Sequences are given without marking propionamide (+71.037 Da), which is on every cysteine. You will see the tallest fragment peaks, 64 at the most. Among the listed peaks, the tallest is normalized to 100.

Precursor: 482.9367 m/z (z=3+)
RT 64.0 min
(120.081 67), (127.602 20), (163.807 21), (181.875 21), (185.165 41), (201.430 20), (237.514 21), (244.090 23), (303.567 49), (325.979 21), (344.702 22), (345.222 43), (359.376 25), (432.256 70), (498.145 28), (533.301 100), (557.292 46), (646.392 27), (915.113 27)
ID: LVQDTPFLTSLGR - probable, 90%
Mods: none | Error: +0.3 ppm | Backbone bonds with an ion: 5 of 12 | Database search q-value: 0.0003 | Residues the ladder does not order: L1-T5, P6-F7, L11-R13
Fragment assignments:
120.081  imm. F
185.165  a2
244.090  internal QD
345.222  y3
432.256  y4
533.301  y5
557.292  b5
646.392  y6

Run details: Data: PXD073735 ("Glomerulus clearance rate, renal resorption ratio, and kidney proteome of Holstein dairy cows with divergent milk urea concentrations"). Sample: Bos taurus. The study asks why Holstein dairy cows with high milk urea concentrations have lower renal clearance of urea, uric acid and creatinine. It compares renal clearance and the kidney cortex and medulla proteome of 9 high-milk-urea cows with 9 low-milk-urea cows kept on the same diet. Sample conditions: strain: German Holstein; material: kidney cortex and medulla; medium: total mixed ration, 15% crude protein. The proteins were cleaved with trypsin. The instrument used was Q Exactive HF.